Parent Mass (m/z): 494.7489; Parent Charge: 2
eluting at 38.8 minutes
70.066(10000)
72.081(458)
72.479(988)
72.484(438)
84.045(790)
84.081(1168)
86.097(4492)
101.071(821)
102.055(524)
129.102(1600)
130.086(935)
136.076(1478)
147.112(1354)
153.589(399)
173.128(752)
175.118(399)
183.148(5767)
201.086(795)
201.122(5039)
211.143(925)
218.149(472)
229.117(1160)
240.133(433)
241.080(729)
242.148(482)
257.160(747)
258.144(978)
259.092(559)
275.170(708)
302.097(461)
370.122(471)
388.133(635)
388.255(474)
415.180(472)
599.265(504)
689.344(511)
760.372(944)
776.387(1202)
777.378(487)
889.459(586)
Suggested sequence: DLADDIQAK
ID confidence: near certain
Mods: none | Monoisotopic mass: 987.4873 Da | Precursor error: -4.1 ppm | Explained intensity: 37% | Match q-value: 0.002 | Neutral mass: 987.483 Da
Peak identities: 84.045 is imm(Q-NH3) | 84.081 is imm(K-NH3) | 86.097 is imm(L/I) | 101.071 is imm(Q) | 129.102 is y1-H2O | 130.086 is y1-NH3 | 147.112 is y1 | 201.122 is a2 | 218.149 is y2 | 229.117 is b2 | 302.097 is int. ADD | 415.180 is b4 | 689.344 is y6

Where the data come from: Organism(s): Nitrospira moscoviensis. Digest: trypsin. The peptides were measured on Q Exactive.